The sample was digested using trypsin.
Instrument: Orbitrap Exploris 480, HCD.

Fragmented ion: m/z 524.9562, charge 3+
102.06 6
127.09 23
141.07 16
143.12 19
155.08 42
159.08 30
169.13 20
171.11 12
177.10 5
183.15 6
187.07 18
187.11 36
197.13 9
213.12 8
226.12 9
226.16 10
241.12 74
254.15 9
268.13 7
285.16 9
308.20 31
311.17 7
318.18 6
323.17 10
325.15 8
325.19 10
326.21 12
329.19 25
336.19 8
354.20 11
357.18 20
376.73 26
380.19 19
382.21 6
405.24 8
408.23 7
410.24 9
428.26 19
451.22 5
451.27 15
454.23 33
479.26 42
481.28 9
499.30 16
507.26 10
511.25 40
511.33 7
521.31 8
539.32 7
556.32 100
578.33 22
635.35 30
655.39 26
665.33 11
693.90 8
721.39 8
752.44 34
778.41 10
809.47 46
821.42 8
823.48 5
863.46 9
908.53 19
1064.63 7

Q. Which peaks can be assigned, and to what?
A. 329.19 = y3 +GPR, 428.26 = y4 +V, 499.30 = y5 +A, 556.32 = y6 +G, 655.39 = y7 +V, 752.44 = y8 +P, 376.73 = y8(2+), 809.47 = y9 +G, 405.24 = y9(2+), 908.53 = y10 +V, 1064.63 = y12 +GV, 693.90 = y16(2+), 187.07 = b2 +GE, 665.33 = b8, 821.42 = b10 +VG, 159.08 = a2, 226.12 = internal GPA, 254.15 = internal VGP, 285.16 = internal GAVG, 311.17 = internal GPVG, 323.17 = internal PGPA, 325.19 = internal PAGV, 380.19 = internal PGPAG, 479.26 = internal PGPAGV, 481.28 = internal PAGVVG, 102.06 = E immonium

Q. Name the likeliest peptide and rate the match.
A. GEPGPAGVVGPVGAVGPR - near certain, 99%

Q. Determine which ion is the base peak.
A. The m/z 556.32 peak is y6, meaning the last 6 residues (GAVGPR), charge 1+.

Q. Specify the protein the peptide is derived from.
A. Collagen type I alpha 2 chain (COL1A2, A0A8C8XMR9, Panthera leo), residues 980 to 997 (not unique: other genes encoding it, 1).